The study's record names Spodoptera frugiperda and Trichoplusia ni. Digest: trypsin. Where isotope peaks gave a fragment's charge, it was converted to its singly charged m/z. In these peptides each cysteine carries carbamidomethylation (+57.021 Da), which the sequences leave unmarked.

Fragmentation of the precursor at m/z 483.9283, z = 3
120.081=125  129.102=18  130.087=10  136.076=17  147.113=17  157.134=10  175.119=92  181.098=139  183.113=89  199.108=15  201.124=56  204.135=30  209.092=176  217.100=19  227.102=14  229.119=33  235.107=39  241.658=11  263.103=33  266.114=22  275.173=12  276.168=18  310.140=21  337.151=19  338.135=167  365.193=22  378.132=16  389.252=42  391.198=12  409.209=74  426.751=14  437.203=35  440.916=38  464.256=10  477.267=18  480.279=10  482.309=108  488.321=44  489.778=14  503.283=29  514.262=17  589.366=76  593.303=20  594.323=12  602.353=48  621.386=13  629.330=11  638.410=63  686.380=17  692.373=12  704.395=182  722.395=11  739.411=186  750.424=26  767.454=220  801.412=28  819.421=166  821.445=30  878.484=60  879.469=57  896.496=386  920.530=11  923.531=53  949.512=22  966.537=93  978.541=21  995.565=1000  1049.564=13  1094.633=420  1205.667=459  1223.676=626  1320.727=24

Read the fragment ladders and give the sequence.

From precursor m/z 483.9283 and charge 3+, the neutral mass comes to 1448.763 Da.

y ions, from the C-terminus, starting at water plus a proton (19.018):
y1 175.119: +156.101 = R
y(n) 482.309: +307.190 = residues left unassigned
y(n) 638.410: +156.101 = R
y(n) 767.454: +129.044 = E
y(n) 896.496: +129.042 = E
y(n) 995.565: +99.069 = V
y(n) 1094.633: +99.068 = V
y(n) 1223.676: +129.043 = E
y(n) 1320.727: +97.051 = P
The gap from the last y ion to the whole peptide (MH+) is 129.04, which corresponds to E

What the steps support is EPEVVEER{307.190}R; they leave the rest open.

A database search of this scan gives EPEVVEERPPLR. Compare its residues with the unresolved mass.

PPL accounts for the 307.190 gap (calc. 307.190).
Calculated mass 1448.762 Da; observed 1448.763 Da.

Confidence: very high
Peaks accounted for: y1 = 175.119, a2 = 199.108, internal EV-CO = 201.124, b2-H2O = 209.092, b2 = 227.102, internal EV = 229.119, y4(2+) = 241.658, b3-H2O = 338.135, b4-H2O = 437.203, y11(3+) = 440.916, y4 = 482.309, y8-NH3(2+) = 489.778, internal VEER = 514.262, y5-NH3 = 621.386, b11-H2O(2+) = 629.330, y5 = 638.410, y6-NH3 = 750.424, y6 = 767.454, y7-H2O = 878.484, y7-NH3 = 879.469, y7 = 896.496, y8-NH3 = 978.541, y8 = 995.565, y9 = 1094.633, y10-H2O = 1205.667, y10 = 1223.676, y11 = 1320.727